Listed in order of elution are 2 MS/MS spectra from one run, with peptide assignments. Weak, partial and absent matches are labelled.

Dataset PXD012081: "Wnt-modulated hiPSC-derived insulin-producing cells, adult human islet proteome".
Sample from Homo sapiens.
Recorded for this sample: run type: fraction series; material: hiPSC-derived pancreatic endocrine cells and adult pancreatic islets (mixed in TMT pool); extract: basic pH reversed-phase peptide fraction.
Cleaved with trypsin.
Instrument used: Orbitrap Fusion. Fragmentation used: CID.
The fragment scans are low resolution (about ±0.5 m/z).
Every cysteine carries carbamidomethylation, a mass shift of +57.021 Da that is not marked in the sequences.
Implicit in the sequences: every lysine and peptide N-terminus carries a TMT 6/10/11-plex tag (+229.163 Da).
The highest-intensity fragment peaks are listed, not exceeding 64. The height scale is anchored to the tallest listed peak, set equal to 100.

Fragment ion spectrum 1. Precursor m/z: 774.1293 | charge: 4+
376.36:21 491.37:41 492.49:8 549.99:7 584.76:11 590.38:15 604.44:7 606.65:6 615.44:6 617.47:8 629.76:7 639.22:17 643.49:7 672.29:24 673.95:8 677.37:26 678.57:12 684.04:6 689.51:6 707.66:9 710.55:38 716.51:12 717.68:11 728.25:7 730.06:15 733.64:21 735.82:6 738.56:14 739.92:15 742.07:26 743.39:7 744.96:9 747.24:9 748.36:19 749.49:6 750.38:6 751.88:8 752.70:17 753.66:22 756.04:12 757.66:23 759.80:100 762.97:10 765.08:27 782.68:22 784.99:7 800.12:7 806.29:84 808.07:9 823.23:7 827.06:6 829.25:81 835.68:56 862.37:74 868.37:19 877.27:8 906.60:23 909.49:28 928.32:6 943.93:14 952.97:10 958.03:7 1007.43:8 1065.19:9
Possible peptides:
- GIPVM[Oxidation]GHSEGICHMYVDSEASVDK selected as M+1 (70%)
- GIP[Oxidation]VMGHSEGICHMYVDSEASVDK selected as M+1 (15%)
- GIPVMGHSEGICHM[Oxidation]YVDSEASVDK selected as M+1 (5%)
Precursor neutral mass: 3092.488 Da (M+1 peak)
Peak labels (best match): y1 376.36 | y2 491.37 | y3 590.38 | y4 677.37 | y5 748.36 | b5 743.39 | b15++ 958.03 | b15+++ 639.22 | b16+++ 672.29 | b17++ 1065.19 | b17+++ 710.55 | b20+++ 806.29 | b23+++ 906.60 | y2 M+1 492.49 | y5 M+1 749.49

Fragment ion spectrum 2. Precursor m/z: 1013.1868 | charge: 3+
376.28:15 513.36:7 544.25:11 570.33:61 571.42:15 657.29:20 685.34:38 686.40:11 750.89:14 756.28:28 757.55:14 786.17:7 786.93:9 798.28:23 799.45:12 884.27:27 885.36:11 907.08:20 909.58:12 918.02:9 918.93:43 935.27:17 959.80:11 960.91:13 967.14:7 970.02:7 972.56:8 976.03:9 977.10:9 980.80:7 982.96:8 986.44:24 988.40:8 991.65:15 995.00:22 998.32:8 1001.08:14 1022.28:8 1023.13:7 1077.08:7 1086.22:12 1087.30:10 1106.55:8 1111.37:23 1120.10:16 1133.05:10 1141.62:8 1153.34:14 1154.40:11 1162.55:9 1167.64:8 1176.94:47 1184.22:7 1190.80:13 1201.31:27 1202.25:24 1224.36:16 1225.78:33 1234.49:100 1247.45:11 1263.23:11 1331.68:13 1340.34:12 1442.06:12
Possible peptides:
- ENALVQMADGNQAQLAMSHLN[Deamidated]GHK selected as M+1 (80%)
- none of these (20%)
Precursor neutral mass: 3036.539 Da (M+1 peak)
Peak labels: y1 376.28 | y2 513.36 | y3 570.33 | y4 685.34 | y5 798.28 | y6 935.27 | y7 1022.28 | y8 1153.34 | y9 1224.36 | y15++ 918.93 | y16++ 976.03 | y18++ 1077.08 | y20++ 1190.80 | y21++ 1247.45 | b3 544.25 | b4 657.29 | b5 756.28 | b6 884.27 | b8 1086.22 | b9 1201.31 | b12++ 750.89 | b13++ 786.17 | b15++ 907.08 | b19++ 1120.10 | b20++ 1176.94 | b21++ 1234.49 | b7-NH3 998.32 | b20-H2O++ 1167.64 | y3 M+1 571.42 | y4 M+1 686.40 | y5 M+1 799.45 | b6 M+1 885.36 | b8 M+1 1087.30 | y8 M+1 1154.40 | b9 M+1 1202.25